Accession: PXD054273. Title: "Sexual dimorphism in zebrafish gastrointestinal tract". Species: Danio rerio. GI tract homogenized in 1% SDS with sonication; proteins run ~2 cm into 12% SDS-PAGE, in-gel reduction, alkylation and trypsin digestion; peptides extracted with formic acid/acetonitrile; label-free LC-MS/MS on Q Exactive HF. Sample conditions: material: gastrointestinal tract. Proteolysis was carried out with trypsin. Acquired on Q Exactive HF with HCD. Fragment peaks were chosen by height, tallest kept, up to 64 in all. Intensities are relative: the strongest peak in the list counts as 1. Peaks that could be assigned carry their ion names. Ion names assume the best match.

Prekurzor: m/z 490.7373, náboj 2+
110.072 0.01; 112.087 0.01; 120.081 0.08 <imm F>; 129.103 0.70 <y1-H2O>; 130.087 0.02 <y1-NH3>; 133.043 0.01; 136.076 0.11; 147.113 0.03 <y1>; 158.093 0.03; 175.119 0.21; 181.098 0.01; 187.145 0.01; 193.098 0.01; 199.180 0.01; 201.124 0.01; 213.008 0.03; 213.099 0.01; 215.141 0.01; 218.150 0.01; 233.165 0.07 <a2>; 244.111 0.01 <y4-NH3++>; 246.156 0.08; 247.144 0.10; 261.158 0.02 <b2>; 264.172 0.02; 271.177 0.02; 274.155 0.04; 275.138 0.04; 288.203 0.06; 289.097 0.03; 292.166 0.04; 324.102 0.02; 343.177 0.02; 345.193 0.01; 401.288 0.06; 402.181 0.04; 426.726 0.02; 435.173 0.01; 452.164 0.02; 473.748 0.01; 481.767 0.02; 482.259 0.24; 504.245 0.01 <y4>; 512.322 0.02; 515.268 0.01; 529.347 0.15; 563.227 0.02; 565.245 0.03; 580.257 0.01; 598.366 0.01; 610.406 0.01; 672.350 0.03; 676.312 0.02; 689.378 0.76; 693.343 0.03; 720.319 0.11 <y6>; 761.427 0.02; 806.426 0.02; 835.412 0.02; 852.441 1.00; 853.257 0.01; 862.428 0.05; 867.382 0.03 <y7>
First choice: LFSENQDK
Chance of being right: 90%
Next best: n/a
Modified residues: none | Calculated mass: 979.4611 Da | Bonds covered: 4 of 7 | Source protein: Dehydrogenase/reductase SDR family member 11 (dhrs11b.1, F1R5X7) | Residues: 204-211 | Species: Danio rerio | Observed mass: 979.460 Da | Order not fixed by the main ion series: S3-E4, N5-D7